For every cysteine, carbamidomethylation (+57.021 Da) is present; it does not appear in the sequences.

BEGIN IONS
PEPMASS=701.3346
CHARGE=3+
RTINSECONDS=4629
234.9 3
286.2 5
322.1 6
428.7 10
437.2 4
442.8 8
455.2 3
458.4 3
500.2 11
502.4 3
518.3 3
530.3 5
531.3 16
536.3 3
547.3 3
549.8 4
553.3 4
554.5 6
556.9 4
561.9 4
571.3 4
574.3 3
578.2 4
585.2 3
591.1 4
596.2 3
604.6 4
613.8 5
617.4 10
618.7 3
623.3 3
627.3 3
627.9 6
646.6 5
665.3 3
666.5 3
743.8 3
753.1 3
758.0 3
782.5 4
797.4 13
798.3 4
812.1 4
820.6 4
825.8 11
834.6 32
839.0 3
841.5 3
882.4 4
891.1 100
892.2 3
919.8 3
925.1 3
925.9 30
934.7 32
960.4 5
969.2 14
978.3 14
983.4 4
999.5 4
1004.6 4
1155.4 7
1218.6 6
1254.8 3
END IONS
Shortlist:
  ADIHHNPVDVYRSYISSE, probability 99%
Elemental formula: C92H136N26O31 | Theoretical neutral mass: 2100.9865 Da | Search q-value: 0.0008 | Protein match: Probable arginine--tRNA ligase, cytoplasmic (mrs1, O74781) | Organism: Schizosaccharomyces pombe | Observed mass: 2100.982 Da
Marked peaks: 322.1 [y3]; 437.2 [b4]; 500.2 [b9++]; 549.8 [b10++]; 574.3 [b5]; 617.4 [b16-H2O+++]; 753.1 [b13++]; 825.8 [b14-H2O++ or b14-NH3++]; 834.6 [b14++]; 841.5 [y7]; 891.1 [b15++]; 925.9 [b16-H2O++ or b16-NH3++]; 934.7 [b16++]; 969.2 [b17-H2O++]; 978.3 [b17++]; 999.5 [b9]; 1004.6 [y8]; 1218.6 [y10]

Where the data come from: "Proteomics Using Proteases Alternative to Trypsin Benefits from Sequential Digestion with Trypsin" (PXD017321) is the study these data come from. This one is from Schizosaccharomyces pombe OY26. Sample details: strain: oy26; material: whole cell lysate; extract: in-gel digest with GluC. The proteins underwent Glu-C digestion. Instrument = LTQ Orbitrap Elite; fragmentation = CID. MS2 resolution: low (0.5 m/z tolerance).